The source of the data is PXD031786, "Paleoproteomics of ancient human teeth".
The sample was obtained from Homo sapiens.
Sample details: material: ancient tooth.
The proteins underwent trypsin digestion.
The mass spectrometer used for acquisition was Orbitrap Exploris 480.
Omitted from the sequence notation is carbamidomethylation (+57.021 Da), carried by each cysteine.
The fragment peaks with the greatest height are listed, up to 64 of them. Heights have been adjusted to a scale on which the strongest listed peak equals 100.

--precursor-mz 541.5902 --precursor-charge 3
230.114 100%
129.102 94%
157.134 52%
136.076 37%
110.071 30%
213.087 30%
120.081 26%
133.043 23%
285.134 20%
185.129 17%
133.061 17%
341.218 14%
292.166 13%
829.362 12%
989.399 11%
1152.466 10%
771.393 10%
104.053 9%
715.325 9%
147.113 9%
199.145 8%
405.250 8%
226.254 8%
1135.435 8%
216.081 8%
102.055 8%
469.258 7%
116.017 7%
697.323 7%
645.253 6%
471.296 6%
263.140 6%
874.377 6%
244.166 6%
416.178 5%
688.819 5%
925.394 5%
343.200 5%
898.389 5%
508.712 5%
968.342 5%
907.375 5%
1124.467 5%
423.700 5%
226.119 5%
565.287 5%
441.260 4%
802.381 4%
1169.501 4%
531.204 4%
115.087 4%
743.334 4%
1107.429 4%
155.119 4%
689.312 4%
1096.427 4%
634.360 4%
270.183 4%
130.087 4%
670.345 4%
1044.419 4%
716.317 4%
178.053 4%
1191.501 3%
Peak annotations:
104.05	Imm-M
110.07	Imm-H
120.08	Imm-F
133.04	Imm-C(cam)
133.06	y1
136.08	Imm-Y
157.13	a2
185.13	b2
213.09	y2-NH3
230.11	y2
285.13	int FH
292.17	int YK
343.20	y3
405.25	int YKI
416.18	int FHM
441.26	a4
469.26	b4
471.30	y4
531.20	int FHMD
634.36	y5
688.82	b11-NH3++
697.32	b11++
715.33	b6
829.36	b7
989.40	b8
1124.47	a9
1135.44	b9-NH3
1152.47	b9
Candidate: ALFHMDNCYKIPN, 0.90
Modified residues: only the fixed ones
Formula: C72H107N19O20S2
Protein match: Xanthine dehydrogenase/oxidase (XDH, P47989)
Position in protein: 882-894
Observed mass: 1621.749 Da
Cleavage: one end was not made by the enzyme